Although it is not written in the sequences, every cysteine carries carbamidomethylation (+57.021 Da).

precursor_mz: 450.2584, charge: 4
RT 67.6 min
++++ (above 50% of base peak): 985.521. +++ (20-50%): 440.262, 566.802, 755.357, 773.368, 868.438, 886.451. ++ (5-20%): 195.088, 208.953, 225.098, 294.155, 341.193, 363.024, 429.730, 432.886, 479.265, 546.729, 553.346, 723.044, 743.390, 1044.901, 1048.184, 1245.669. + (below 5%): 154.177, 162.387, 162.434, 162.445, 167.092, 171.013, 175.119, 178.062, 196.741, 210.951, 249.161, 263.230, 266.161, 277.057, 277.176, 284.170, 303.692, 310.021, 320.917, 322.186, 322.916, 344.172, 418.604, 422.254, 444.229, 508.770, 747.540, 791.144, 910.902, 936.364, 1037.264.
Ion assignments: 167.092 (int. GH-CO); 195.088 (int. GH); 225.098 (b2); 266.161 (y2-H2O); 277.176 (y5 2+); 284.170 (y2); 294.155 (int. VGH); 341.193 (y3); 422.254 (y4-H2O); 440.262 (y4); 553.346 (y5); 566.802 (b10 2+); 755.357 (b7-H2O); 773.368 (b7); 868.438 (b8-H2O); 886.451 (b8); 985.521 (b9); 1245.669 (b11)
Putative peptide: SHVQPHSIVFLLVGHK (possible) or SHVQPHSIVFILVGHK (possible)
The sequence fits with Ile and with Leu.
Precursor neutral mass: 1797.004 Da

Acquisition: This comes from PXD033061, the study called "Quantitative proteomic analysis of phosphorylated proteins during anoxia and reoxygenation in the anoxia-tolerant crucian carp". The sample analysed here came from Carassius carassius. Experimental condition: material: brain; extract: phosphopeptides (TiO2 enrichment). Cleaved with trypsin. Tandem mass spectra were obtained on Q Exactive.